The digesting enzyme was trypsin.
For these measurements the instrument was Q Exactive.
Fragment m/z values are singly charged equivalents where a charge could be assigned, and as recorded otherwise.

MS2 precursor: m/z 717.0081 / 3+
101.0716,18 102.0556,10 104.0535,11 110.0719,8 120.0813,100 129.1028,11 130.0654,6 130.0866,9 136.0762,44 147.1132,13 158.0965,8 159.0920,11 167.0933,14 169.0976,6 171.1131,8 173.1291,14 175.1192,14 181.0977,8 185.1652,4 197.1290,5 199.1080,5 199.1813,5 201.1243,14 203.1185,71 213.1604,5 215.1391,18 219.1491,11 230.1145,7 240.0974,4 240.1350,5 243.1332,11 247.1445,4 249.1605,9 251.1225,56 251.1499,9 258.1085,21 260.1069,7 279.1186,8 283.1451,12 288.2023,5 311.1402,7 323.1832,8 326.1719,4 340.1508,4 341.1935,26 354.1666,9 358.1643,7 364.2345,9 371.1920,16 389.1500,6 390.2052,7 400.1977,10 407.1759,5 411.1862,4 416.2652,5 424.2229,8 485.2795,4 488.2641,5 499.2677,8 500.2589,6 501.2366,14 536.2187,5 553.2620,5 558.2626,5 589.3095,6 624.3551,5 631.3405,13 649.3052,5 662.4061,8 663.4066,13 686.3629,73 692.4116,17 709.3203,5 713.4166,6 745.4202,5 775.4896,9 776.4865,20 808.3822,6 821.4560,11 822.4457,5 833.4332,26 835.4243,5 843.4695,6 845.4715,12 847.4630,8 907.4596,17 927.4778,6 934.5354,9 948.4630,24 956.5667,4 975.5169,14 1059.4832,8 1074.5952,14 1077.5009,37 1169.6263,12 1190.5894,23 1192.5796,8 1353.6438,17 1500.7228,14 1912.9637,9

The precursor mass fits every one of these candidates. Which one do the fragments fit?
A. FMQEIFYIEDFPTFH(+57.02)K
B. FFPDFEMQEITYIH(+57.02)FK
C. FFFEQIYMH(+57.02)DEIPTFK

A

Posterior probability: 90%
Annotated peaks: {"imm Q": 101.07, "imm E": 102.06, "imm M": 104.05, "imm H": 110.07, "imm F": 120.08, "y1-H2O": 129.10, "y1-NH3": 130.09, "imm Y": 136.08, "y1": 147.11, "internal PT-CO": 171.11, "internal PT-H2O": 181.10, "internal PT": 199.11, "internal EI-CO": 215.14, "internal QE-CO": 230.11, "internal QE-H2O": 240.10, "internal EI": 243.13, "a2": 251.12, "internal QE": 258.11, "internal MQ": 260.11, "b2": 279.12, "internal FY-CO": 283.15, "internal FY": 311.14, "y2-H2O": 323.18, "internal IED-H2O": 340.15, "y2": 341.19, "internal IED": 358.16, "internal QEI": 371.19, "internal MQE": 389.15, "internal EIF": 390.21, "b3": 407.18, "internal IFY": 424.22, "y3": 488.26, "b4": 536.22, "y4": 589.31, "b5": 649.31, "y5": 686.36, "y6": 833.43, "y7": 948.46, "y8-H2O": 1059.48, "y8": 1077.50, "y9": 1190.59, "y10": 1353.64, "y11": 1500.72}